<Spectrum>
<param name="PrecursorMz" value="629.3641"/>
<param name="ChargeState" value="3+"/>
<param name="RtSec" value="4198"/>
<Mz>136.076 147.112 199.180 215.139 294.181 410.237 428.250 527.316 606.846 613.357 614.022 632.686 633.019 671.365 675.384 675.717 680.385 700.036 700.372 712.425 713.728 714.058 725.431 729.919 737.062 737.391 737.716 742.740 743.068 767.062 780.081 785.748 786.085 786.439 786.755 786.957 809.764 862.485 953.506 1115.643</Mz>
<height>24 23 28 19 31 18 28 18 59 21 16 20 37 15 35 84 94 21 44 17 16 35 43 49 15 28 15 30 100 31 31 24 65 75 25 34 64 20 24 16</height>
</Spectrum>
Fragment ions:
y1 +K	147.112
y2 +F	294.181
y12²⁺	680.385
y13²⁺ +V	729.919
b4	428.250
b5 +V	527.316
b4-H2O	410.237
Call: GEKLVPGAREVLTEIFK, probability 90%
Mods: none
Formula: C86H144N22O25
Calculated mass: 1885.0673 Da
Organism: Mus musculus

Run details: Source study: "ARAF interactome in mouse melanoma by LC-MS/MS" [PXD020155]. The material is from Mus musculus. Recorded for this sample: strain: NRAS-mutated mouse melanoma cells; material: cultured melanoma cells; medium: HAM F-12 with 10% fetal bovine serum; extract: anti-ARAF immunoprecipitation, on-bead tryptic digest. Protein cleavage by trypsin. Recorded with HCD fragmentation (instrument: Q Exactive HF-X).